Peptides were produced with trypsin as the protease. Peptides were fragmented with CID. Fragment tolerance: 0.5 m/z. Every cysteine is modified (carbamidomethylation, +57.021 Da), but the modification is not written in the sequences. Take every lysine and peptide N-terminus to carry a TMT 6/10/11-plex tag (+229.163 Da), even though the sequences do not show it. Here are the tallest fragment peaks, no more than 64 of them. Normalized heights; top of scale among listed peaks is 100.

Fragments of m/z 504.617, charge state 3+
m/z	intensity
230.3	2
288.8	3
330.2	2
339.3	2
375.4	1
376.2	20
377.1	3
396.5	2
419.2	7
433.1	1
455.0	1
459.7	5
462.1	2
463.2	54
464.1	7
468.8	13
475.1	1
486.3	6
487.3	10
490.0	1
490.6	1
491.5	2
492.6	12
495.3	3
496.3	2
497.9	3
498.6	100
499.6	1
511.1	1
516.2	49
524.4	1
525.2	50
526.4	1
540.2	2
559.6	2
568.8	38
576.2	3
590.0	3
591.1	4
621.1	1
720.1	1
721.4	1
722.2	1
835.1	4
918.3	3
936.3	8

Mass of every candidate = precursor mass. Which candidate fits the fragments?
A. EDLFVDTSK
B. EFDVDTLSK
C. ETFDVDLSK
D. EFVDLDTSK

Which one? B, EFDVDTLSK.

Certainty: 0.99
What each peak is: 498.6 (precursor-H2O^3); 463.2 (y2); 525.2 (b7^2); 516.2 (b7-H2O^2); 568.8 (b8^2); 376.2 (y1); 468.8 (b6^2); 936.3 (b6); 464.1 (y2 M+1); 459.7 (b6-H2O^2); 835.1 (b5); 576.2 (y3); 918.3 (b6-H2O); 288.8 (y3^2); 377.1 (y1 M+1); 559.6 (b8-H2O^2)